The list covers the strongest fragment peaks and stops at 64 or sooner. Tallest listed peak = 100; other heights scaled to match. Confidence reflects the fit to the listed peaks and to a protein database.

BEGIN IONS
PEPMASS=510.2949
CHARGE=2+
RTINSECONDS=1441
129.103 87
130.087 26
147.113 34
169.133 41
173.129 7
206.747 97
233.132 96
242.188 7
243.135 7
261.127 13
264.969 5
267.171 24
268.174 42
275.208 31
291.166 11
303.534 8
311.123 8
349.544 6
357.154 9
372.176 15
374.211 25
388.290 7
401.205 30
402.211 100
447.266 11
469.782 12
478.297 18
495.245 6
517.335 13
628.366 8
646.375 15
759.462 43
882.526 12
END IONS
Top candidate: M(ox)LLEELKK
Confidence in the match: confident
Modifications: oxidation on M1
Precursor mass error: +1.9 ppm
Bonds covered: 6 of 7
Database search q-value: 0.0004
Source protein: Uncharacterized HTH-type transcriptional regulator PF0250 (PF0250, Q8U445)
Residues: 11-18
Species: Pyrococcus furiosus
Measured neutral mass: 1018.575 Da
Order taken from the database: M1-L2
Explained peaks: 147.113: y1 +K, 275.208: y2 +K, 388.290: y3 +L, 517.335: y4 +E, 646.375: y5 +E, 759.462: y6 +L, 261.127: b2 +M(ox)L, 374.211: b3 +L, 129.103: y1-H2O, 130.087: y1-NH3, 628.366: y5-H2O, 233.132: a2, 478.297: parent-CH4SO++, 372.176: int(LEE)

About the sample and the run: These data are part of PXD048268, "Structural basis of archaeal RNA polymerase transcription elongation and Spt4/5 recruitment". Biological source: Pyrococcus furiosus. Experimental condition: strain: HisOnly; material: His-tag affinity eluate from cell lysate; genotype: plasmid expressing 6xHis-tag only; treatment: pulldown bait: His-tag only (control); time: 12 hours growth; medium: half-strength SME with yeast extract, peptone, pyruvate; setting: 95 °C, anaerobic. Protein cleavage by trypsin. Mass spectrometer: Q Exactive HF.